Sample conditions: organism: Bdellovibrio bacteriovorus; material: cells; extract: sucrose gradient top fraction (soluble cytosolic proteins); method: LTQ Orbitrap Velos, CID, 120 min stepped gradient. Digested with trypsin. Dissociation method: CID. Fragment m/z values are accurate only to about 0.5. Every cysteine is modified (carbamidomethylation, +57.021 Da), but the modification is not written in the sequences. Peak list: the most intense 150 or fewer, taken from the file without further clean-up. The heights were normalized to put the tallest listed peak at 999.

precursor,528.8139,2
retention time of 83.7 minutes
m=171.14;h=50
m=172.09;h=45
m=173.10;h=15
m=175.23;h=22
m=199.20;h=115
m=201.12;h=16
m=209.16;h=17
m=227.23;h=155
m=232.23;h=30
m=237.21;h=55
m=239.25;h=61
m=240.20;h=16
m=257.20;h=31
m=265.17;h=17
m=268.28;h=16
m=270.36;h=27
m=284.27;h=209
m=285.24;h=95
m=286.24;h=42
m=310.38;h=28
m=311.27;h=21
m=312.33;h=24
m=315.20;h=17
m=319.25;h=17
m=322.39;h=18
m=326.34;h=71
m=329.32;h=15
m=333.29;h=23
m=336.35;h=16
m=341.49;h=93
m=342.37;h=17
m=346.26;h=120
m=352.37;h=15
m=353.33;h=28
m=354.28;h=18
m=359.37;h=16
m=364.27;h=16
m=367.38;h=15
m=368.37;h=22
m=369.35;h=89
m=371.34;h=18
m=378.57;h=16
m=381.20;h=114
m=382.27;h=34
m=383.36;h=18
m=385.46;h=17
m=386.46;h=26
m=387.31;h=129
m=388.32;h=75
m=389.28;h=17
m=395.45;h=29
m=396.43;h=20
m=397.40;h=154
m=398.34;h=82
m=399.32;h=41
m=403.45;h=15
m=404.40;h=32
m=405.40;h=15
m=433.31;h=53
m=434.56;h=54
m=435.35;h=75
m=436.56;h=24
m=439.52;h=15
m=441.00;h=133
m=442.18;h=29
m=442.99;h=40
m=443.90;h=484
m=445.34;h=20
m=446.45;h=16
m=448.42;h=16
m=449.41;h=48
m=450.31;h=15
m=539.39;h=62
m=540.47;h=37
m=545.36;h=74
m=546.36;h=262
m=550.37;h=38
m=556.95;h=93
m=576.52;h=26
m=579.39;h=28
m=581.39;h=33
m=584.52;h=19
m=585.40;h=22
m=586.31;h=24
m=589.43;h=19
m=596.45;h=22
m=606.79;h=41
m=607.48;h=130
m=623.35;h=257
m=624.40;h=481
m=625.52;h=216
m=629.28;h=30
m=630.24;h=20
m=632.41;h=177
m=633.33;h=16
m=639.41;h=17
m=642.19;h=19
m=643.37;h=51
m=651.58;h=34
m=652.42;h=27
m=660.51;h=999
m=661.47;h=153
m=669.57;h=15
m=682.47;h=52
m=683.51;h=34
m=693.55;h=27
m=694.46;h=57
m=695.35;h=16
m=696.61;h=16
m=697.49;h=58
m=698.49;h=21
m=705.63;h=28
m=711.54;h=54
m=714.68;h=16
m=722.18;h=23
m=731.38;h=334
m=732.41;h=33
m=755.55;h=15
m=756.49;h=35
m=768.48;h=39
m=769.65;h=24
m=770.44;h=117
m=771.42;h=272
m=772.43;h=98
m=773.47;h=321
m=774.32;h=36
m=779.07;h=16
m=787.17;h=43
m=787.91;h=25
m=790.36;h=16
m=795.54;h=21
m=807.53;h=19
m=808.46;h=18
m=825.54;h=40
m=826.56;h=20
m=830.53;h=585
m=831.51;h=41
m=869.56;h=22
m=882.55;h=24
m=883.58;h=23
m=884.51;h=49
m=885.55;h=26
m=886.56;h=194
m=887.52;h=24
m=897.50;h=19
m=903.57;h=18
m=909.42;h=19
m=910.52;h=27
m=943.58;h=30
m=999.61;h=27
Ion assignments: 175.23 [y1], 232.23 [y2], 346.26 [y3], 433.31 [y4], 546.36 [y5], 660.51 [y6], 773.47 [y7], 387.31 [y7++], 886.56 [y8], 443.90 [y8++], 171.14 [b2], 284.27 [b3], 397.40 [b4], 624.40 [b6], 711.54 [b7], 825.54 [b8], 882.55 [b9], 643.37 [y6-NH3], 756.49 [y7-NH3], 869.56 [y8-NH3], 607.48 [b6-NH3], 693.55 [b7-H2O], 694.46 [b7-NH3], 369.35 [a4], 625.52 [b6 isotope], 661.47 [y6 isotope], 695.35 [b7-NH3 isotope], 774.32 [y7 isotope], 826.56 [b8 isotope], 887.52 [y8 isotope]
Sequences that fit:
1. AVLLNLSNGR: 99%
PTMs: none; Molecular formula: C45H81N15O14; Mass error: +4.3 ppm; Intensity explained: 44%; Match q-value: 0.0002